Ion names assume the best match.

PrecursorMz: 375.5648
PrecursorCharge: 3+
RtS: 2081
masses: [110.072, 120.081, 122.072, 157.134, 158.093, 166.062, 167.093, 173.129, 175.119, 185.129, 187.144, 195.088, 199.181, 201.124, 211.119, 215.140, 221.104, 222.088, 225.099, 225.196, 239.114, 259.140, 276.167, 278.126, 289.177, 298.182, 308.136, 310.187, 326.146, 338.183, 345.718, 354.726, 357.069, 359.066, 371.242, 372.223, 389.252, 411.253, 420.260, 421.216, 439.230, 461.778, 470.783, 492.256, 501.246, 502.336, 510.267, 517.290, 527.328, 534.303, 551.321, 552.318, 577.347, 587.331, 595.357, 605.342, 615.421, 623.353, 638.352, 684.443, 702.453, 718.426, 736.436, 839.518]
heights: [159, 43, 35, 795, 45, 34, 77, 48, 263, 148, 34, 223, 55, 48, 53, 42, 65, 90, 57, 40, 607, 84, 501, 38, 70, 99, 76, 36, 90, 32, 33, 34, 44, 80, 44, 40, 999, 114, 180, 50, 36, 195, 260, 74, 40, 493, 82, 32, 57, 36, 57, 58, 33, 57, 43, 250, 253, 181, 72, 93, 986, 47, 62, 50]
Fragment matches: 175.119 y1, 276.167 y2, 389.252 y3, 502.336 y4, 615.421 y5, 702.453 y6, 839.518 y7, 420.260 y7++, 470.783 y8++, 527.328 y9++, 185.129 b2, 510.267 b5, 623.353 b6, 736.436 b7, 158.093 y1-NH3, 259.140 y2-NH3, 371.242 y3-H2O, 372.223 y3-NH3, 684.443 y6-H2O, 411.253 y7-H2O++, 461.778 y8-H2O++, 492.256 b5-H2O, 605.342 b6-H2O, 718.426 b7-H2O, 157.134 a2, 595.357 a6, 173.129 SL-CO internal, 187.144 LT-CO internal, 201.124 SL internal, 211.119 TH-CO internal, 215.140 LT internal, 221.104 TH-H2O internal, 225.099 HS internal, 239.114 TH internal, 308.136 THS-H2O internal, 326.146 THS internal, 338.183 HSL internal, 439.230 LTHS internal, 110.072 imm(H)
Proposed peptide: ALTHSLLLTR
Probability: 0.99
Modified residues: none
Chemical formula: C50H89N15O14
Organism: Homo sapiens
Measured neutral mass: 1123.673 Da

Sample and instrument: Sample origin: Homo sapiens. Method used for fragmentation: HCD.